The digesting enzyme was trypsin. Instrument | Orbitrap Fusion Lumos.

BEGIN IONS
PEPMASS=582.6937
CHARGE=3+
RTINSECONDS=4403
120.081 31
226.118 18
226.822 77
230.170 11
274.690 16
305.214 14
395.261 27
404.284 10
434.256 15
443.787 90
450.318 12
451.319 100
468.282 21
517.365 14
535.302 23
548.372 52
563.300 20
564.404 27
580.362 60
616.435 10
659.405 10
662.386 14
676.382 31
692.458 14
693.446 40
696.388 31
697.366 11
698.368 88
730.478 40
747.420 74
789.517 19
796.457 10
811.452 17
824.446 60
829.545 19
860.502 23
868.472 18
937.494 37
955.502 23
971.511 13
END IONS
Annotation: y1 +K[TMTpro] (451.319), y2 +I (564.404), y3 +Q (692.458), y4 +P (789.517), y4^2 (395.261), y5^2 +P (443.787), b1 +[TMTpro]-E (434.256), b2 +E (563.300), b3 +L (676.382), b4 +A (747.420), b5 +I (860.502), a2 (535.302), tag ion (305.214)
Hits:
* [TMTpro]-EELAIPPQIK[TMTpro] - 0.99
PTMs: a TMTpro tag on the N-terminus and a TMTpro tag on K10; Elemental formula: C68[13C]14H138N14[15N]4O22; Theoretical neutral mass: 1745.0584 Da; Precursor mass error: +0.5 ppm; Share of listed intensity explained: 38%; Backbone bonds with an ion: 9 of 9; Neutral mass: 1745.059 Da
Probably mixed in: [TMTpro]-ETYIGSVLEK[TMTpro]/3 at m/z 583.01, with y2 (580.362), y3 (693.446), b3 (698.368), b4 (811.452), b5 (868.472), b6 (955.502)